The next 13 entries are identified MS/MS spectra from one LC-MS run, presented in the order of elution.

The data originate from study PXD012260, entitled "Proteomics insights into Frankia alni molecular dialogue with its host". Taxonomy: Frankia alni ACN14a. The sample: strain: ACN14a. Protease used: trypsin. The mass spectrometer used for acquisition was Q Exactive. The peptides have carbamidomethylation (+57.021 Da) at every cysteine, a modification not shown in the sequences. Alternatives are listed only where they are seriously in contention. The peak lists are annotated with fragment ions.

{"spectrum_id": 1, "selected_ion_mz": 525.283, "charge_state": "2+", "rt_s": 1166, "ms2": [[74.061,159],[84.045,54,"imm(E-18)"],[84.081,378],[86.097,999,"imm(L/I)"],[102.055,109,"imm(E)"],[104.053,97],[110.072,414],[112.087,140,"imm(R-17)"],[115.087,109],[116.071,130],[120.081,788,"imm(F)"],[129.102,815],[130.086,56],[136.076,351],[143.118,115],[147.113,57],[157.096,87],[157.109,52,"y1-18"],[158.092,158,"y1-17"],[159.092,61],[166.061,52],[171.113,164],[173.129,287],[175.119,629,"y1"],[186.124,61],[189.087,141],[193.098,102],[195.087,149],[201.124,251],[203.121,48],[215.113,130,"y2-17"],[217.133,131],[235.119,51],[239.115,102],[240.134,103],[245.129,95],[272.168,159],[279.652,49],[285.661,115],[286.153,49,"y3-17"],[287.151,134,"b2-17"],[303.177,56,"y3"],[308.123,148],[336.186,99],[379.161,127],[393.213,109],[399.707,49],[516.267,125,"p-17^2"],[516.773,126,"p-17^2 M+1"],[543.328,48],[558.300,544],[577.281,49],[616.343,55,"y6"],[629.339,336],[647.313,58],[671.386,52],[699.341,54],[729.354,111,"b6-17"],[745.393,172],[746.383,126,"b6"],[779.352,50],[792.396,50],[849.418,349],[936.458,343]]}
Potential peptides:
  FREELAAGR via the M+1 peak (98%)
Formula: C45H73N15O14 | Taxon: Frankia alni | Order not fixed by the main ion series: F1-E3, E4-A6, A7-G8

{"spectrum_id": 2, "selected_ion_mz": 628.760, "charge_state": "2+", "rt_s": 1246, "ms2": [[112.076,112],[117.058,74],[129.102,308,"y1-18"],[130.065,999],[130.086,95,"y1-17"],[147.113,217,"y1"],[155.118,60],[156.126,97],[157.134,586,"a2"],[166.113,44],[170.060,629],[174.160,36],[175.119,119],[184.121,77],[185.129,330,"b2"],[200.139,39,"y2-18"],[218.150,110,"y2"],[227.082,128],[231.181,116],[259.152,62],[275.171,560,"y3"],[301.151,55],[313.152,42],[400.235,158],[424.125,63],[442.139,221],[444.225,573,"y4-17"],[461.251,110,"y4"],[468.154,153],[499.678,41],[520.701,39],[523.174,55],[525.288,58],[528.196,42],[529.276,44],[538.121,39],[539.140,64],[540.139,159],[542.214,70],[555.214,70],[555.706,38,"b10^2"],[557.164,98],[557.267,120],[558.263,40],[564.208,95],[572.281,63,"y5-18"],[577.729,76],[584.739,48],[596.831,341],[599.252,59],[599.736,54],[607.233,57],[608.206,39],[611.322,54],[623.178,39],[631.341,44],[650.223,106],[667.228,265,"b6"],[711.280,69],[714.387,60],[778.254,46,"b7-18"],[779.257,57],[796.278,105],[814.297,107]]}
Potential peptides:
  ALEGDKEWGAK plus an iron(III) ion in place of three protons (+52.911 Da), site not determined (90%)
Taxon: Frankia alni

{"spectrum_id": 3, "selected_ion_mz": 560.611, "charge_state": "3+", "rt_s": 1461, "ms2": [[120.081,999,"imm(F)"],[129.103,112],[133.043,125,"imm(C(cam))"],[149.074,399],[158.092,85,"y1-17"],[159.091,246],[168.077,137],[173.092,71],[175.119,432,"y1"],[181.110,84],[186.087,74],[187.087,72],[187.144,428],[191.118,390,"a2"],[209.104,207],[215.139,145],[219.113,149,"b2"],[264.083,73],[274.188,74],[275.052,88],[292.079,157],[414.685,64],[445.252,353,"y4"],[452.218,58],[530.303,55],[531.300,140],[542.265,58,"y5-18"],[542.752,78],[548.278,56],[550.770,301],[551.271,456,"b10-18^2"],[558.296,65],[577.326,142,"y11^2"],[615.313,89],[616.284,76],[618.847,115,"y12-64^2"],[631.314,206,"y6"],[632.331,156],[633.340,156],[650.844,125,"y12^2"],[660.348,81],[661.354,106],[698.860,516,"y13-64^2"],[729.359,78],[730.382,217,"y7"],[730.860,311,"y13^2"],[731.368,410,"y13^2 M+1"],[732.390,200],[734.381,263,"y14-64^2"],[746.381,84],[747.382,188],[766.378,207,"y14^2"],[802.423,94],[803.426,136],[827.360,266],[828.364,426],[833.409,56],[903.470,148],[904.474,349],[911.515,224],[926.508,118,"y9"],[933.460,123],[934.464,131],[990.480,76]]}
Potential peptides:
  FACM[+15.9949]ARPVVADAAQR via the M+1 peak (99%)
Formula: C70H115N23O21S2 | Taxon: Frankia alni | Order not fixed by the main ion series: A5-R6, P7-V8, A10-D11, A12-Q14

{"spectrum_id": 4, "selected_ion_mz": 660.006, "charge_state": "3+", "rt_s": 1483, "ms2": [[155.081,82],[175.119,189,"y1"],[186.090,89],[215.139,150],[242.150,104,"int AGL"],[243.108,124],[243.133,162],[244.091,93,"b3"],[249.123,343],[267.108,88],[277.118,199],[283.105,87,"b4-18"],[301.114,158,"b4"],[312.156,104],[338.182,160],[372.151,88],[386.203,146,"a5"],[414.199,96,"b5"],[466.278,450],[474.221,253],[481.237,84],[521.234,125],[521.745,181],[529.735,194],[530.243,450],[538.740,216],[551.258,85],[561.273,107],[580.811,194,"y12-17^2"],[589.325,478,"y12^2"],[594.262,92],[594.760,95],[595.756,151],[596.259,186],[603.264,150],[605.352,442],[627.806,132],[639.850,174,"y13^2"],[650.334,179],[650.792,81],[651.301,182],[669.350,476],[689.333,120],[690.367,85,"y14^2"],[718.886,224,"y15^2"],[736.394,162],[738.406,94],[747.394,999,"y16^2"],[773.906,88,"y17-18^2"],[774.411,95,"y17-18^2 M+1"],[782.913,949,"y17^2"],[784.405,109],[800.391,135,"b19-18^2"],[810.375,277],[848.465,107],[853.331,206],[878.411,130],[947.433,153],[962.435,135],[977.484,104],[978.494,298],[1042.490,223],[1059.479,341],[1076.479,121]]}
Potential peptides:
  GDAGLAGGTTPPAGPGSRPVSR (90%)
Formula: C82H136N28O29 | Taxon: Frankia alni | Order not fixed by the main ion series: G1-A3, P11-S21

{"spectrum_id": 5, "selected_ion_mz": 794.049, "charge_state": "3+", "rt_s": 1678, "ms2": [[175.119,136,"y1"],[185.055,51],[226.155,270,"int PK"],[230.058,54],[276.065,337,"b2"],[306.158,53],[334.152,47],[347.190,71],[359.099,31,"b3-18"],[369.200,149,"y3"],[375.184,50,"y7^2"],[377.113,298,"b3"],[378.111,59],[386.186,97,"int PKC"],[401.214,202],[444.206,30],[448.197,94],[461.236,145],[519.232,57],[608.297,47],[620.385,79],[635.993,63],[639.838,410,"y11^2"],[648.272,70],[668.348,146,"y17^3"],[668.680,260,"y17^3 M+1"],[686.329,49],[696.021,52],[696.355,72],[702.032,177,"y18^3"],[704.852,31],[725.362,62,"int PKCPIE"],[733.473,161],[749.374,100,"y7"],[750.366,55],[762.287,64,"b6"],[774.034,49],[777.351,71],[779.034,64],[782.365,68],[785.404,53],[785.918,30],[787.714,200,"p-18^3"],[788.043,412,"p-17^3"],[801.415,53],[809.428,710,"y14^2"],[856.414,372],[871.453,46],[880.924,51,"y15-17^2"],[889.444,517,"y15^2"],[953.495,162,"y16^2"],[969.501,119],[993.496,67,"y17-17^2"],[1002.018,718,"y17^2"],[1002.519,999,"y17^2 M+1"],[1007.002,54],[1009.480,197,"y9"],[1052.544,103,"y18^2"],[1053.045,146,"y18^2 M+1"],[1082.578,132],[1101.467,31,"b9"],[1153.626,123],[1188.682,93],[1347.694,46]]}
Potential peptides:
  CDTPKCPIEIRPYPPGEHGR via the M+1 peak (99%)
Formula: C102H159N31O31S2 | Taxon: Frankia alni | Order not fixed by the main ion series: C1-D2, P7-E9, I10-R11, P12-Y13, P14-E17, H18-G19

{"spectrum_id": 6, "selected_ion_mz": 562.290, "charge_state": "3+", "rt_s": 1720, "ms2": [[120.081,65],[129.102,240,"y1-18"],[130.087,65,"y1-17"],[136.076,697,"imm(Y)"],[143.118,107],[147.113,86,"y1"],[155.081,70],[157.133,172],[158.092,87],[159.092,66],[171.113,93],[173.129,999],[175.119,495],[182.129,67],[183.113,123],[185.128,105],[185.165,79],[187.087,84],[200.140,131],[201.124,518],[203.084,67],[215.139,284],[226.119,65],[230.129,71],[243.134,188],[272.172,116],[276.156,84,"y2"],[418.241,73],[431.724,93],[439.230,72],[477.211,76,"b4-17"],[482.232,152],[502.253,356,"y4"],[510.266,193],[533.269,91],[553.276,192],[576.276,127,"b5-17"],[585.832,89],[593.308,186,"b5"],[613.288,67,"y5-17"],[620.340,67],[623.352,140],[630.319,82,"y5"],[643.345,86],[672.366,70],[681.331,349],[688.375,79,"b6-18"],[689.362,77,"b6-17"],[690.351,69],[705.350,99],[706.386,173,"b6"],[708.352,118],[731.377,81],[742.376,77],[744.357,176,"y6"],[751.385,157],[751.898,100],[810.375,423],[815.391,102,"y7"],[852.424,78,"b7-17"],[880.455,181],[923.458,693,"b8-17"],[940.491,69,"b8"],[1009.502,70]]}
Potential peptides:
  QLHDVLYANQPEEK via the M+1 peak (90%)
Formula: C74H114N20O25 | Taxon: Frankia alni | Order not fixed by the main ion series: Q1-V5, P11-E12

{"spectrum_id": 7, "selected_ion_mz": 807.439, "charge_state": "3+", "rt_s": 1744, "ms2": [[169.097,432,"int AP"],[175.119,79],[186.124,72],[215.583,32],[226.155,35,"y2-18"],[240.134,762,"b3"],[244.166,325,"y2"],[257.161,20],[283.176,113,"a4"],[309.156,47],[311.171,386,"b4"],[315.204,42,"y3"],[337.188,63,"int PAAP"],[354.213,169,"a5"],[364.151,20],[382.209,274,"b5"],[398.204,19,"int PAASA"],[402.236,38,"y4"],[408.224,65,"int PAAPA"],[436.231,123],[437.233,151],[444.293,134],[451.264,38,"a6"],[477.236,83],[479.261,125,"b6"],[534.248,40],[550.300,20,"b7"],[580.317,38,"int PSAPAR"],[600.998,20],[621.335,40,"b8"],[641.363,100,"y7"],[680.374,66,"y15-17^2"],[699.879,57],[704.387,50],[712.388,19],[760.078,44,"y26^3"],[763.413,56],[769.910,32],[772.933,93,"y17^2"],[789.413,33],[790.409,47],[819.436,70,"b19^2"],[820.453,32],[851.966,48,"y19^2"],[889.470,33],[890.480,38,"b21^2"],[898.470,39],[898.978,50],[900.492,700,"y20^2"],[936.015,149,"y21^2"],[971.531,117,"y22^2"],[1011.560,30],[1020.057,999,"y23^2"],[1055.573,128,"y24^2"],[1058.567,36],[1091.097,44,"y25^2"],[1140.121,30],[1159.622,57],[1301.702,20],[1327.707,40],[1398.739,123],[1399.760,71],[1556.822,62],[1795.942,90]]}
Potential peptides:
  AAPAAPAAPSAPARPAAPTAAPAASAPK (95%)
Formula: C107H174N32O32 | Taxon: Frankia alni | Specificity: one end was not made by the enzyme | Order not fixed by the main ion series: S10-A11, P12-T19, P22-A24, P27-K28

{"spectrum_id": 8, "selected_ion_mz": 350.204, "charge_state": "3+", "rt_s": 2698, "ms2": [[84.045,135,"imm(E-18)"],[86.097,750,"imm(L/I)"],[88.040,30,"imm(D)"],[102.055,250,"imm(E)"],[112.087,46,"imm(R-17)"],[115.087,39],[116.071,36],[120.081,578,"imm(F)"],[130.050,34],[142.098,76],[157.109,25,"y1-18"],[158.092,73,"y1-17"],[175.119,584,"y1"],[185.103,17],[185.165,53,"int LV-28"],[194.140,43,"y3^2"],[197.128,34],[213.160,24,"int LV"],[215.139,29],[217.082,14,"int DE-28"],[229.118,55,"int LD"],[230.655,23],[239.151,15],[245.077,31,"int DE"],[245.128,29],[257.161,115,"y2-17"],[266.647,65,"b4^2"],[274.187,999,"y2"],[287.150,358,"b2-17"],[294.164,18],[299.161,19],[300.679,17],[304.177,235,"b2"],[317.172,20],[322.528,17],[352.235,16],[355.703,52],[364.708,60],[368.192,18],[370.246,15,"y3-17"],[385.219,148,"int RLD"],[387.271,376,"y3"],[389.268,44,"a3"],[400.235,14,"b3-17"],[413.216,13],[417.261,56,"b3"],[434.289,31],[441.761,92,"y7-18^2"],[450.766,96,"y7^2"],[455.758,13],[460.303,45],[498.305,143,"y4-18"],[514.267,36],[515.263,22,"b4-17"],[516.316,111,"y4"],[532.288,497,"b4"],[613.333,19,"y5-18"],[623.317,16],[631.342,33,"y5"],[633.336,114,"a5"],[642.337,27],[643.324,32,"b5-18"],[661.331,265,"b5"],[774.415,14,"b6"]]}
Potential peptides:
  FRLDELVR via the M+1 peak (99%)
Formula: C47H78N14O13 | Taxon: Frankia alni | Order not fixed by the main ion series: none

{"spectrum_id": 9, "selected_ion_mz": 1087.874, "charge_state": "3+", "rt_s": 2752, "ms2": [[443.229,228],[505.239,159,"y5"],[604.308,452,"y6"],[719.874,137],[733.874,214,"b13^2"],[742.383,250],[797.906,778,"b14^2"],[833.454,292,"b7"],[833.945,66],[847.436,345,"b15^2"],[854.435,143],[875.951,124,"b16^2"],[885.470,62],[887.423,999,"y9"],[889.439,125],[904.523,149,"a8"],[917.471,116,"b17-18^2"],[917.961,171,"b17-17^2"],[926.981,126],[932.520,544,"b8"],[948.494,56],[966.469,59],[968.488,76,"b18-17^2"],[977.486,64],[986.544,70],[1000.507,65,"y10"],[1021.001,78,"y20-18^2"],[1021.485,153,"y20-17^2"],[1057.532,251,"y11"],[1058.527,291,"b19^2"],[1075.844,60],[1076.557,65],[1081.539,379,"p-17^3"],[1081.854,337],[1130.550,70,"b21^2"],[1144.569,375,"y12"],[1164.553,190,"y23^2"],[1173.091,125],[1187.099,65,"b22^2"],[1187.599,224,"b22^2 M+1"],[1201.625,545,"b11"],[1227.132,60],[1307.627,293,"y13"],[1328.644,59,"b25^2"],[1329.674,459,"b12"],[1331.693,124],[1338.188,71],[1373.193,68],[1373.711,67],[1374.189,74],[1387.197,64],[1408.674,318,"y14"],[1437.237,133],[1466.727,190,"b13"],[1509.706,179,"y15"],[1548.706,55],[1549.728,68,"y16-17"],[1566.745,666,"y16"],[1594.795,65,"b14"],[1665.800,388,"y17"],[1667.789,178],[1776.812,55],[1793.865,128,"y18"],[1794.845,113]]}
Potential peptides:
  FTVTIRDVPGDQHQVGTTYSGLPADVSAGDR via the M+2 peak (99%)
Formula: C140H219N41O49 | Taxon: Frankia alni | Order not fixed by the main ion series: F1-D7, P9-D11, P23-D25, S27-R31

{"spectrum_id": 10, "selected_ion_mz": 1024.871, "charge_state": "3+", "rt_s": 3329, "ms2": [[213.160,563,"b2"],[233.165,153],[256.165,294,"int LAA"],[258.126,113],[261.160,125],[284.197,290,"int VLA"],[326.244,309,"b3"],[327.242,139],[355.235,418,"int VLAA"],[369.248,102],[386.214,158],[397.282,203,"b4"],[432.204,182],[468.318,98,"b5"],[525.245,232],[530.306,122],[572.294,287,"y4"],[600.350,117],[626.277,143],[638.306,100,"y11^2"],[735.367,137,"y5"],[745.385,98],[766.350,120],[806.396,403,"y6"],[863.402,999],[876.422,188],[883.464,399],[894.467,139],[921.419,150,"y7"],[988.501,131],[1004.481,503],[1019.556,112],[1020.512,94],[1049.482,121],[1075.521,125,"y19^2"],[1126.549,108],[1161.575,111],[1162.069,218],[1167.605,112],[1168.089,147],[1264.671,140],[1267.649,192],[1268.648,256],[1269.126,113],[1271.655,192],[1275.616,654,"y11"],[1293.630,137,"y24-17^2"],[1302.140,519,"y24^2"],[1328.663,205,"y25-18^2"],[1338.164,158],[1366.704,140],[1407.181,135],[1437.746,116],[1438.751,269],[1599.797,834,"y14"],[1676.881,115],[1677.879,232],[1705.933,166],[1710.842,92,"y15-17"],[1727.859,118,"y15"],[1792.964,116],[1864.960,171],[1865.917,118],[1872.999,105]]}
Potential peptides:
  IVLAAPGDALGDLHQPNLPGTVDAYPNWR via the M+2 peak (90%)
Formula: C139H212N38O41 | Taxon: Frankia alni | Order not fixed by the main ion series: I1-V2, P6-L10, G11-H14, P16-L18, P19-V22, P26-R29

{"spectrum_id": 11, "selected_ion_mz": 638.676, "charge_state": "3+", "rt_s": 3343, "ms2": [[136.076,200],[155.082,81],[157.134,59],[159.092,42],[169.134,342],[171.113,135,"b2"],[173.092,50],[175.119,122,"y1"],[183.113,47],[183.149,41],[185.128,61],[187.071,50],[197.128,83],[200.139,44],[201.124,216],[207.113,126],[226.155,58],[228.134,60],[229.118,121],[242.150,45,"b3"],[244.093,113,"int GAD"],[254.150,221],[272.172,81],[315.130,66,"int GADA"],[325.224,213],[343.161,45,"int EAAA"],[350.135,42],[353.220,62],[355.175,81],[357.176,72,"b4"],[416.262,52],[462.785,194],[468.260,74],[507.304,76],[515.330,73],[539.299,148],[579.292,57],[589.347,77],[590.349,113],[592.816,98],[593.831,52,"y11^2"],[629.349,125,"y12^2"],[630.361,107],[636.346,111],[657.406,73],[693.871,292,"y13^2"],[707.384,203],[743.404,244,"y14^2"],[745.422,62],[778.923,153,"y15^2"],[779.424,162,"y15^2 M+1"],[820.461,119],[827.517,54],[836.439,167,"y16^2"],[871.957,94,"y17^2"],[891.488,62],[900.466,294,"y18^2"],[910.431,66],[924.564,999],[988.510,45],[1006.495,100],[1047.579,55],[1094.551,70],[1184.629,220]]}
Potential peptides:
  LGADAVEAAAARLEEVATR via the M+1 peak (99%)
Formula: C80H137N25O29 | Taxon: Frankia alni | Order not fixed by the main ion series: A9-T18

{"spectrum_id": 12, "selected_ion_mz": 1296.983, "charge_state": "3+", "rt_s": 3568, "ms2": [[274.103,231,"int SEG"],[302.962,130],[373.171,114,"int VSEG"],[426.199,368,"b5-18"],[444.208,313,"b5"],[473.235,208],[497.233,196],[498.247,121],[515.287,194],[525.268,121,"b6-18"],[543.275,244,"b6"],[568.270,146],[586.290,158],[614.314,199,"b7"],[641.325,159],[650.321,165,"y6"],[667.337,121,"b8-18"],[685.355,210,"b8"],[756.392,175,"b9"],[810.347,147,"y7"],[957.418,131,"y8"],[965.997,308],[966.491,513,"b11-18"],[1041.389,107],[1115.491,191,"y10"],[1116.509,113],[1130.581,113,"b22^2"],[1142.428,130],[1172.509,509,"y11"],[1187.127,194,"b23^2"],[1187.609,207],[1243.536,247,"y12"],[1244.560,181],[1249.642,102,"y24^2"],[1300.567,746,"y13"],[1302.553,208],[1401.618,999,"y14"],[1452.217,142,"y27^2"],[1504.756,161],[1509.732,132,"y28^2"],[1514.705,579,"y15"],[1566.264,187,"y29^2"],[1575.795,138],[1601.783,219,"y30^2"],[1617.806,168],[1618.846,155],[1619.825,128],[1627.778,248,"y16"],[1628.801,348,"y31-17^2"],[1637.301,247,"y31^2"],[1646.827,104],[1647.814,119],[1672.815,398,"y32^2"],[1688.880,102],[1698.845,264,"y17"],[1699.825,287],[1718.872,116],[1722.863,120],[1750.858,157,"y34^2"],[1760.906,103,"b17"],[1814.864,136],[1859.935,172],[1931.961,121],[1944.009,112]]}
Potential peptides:
  AVSEGVAAALDEFESRKDLTVAIITGAGGTFCSGMDLK via the M+2 peak (99%)
Formula: C167H272N44O58S2 | Taxon: Frankia alni | Order not fixed by the main ion series: A1-E4, E12-E14, S15-K17, D18-V21, G29-T30, S33-K38

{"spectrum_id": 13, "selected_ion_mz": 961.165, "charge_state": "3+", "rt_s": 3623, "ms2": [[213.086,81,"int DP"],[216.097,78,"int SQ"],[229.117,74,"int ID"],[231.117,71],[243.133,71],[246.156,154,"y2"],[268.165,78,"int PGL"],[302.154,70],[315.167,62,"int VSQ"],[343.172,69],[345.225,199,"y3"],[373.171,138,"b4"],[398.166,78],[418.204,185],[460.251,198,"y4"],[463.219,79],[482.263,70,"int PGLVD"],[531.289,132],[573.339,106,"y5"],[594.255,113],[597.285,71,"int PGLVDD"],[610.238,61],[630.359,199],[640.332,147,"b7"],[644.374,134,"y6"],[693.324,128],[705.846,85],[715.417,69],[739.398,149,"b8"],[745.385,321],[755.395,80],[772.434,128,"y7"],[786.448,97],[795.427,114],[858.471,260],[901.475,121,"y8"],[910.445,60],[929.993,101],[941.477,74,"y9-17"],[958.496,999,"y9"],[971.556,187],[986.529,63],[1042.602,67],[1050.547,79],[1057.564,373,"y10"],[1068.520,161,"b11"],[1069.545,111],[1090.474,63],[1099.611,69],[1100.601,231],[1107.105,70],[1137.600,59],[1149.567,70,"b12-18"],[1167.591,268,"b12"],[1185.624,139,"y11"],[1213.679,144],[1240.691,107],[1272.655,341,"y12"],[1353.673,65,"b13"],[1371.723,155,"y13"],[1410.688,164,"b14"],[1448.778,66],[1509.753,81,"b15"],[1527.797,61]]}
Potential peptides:
  SGIDPGLVDDVVWGVVSQVGEQALDVAR via the M+1 peak (99%)
Formula: C126H202N34O43 | Taxon: Frankia alni | Order not fixed by the main ion series: S1-D4, P5-L7, D9-V11, A27-R28